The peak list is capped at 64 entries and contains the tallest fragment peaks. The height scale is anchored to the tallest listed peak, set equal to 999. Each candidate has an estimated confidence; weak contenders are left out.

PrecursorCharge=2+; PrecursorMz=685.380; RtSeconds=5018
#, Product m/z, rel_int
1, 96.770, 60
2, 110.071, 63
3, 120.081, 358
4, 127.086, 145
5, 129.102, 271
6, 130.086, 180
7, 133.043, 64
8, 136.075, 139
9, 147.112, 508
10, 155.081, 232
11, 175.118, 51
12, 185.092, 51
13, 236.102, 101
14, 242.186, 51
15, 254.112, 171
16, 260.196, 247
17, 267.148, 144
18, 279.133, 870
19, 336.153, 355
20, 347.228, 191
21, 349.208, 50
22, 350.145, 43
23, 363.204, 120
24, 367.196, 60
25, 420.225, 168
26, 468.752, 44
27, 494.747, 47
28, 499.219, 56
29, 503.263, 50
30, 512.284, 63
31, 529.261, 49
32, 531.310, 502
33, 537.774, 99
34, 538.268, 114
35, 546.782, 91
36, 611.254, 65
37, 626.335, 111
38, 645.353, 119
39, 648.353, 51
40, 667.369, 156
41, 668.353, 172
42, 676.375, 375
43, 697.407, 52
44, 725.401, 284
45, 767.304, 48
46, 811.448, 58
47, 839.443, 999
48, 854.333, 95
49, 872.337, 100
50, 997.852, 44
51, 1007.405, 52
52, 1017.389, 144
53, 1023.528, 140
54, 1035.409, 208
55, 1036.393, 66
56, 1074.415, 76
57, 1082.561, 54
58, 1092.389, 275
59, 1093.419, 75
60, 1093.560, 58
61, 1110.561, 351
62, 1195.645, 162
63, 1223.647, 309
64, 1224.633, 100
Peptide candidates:
1. [Carbamidomethyl]-RIGQNVNPSSIK | uncertain
Explained peaks: y1 = 147.112, y2 = 260.196, y3 = 347.228, y5 = 531.310, y6 = 645.353, b5 = 626.335, b6 = 725.401, b6++ = 363.204, b7 = 839.443, b7++ = 420.225, b8++ = 468.752, b9 = 1023.528, b10 = 1110.561, b11 = 1223.647, y1-H2O = 129.102, y1-NH3 = 130.086, y2-H2O = 242.186, b9-H2O++ = 503.263, b10-H2O++ = 546.782, a6 = 697.407, a7 = 811.448, a10 = 1082.561, a11 = 1195.645, parent-H2O++ = 676.375, internal PS = 185.092

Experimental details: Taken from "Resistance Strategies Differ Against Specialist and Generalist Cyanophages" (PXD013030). enzyme=trypsin. Data were collected with HCD fragmentation on Q Exactive.